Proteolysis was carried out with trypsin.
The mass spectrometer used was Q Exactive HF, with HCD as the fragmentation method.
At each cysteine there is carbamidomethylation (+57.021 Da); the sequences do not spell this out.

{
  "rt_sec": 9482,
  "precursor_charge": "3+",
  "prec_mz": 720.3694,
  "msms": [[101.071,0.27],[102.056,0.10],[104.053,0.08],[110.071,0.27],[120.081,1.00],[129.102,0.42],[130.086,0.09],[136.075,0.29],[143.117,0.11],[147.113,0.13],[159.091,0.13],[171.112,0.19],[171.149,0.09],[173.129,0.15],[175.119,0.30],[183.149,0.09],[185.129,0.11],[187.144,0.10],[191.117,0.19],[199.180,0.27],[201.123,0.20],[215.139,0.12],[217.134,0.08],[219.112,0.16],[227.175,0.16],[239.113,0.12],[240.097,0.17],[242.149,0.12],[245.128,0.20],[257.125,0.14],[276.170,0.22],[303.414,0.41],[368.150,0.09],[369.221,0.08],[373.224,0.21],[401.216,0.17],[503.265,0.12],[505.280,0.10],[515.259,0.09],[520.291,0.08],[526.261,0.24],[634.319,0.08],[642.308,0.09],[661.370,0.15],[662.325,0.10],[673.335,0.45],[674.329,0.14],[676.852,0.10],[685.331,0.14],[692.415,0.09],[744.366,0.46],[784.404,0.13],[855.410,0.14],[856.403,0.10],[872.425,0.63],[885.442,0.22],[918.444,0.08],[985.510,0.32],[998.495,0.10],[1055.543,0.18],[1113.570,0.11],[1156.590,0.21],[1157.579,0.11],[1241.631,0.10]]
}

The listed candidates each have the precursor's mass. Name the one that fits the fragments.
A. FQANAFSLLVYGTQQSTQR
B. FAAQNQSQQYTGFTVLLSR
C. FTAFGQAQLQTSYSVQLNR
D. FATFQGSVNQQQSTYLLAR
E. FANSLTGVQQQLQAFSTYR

(E)

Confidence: confident, 99%
Peak annotations: [(175.12, "y(1)"), (526.26, "y(4)"), (673.34, "y(5)"), (744.37, "y(6)"), (872.43, "y(7)"), (985.51, "y(8)"), (1113.57, "y(9)"), (1241.63, "y(10)"), (219.11, "b(2)"), (634.32, "b(6)"), (515.26, "b(5)-H2O"), (191.12, "a(2)"), (173.13, "int SL-CO"), (187.14, "int LT-CO"), (201.12, "int SL"), (215.14, "int LT"), (242.15, "int QL"), (257.13, "int QQ"), (101.07, "immonium Q"), (120.08, "immonium F"), (136.08, "immonium Y")]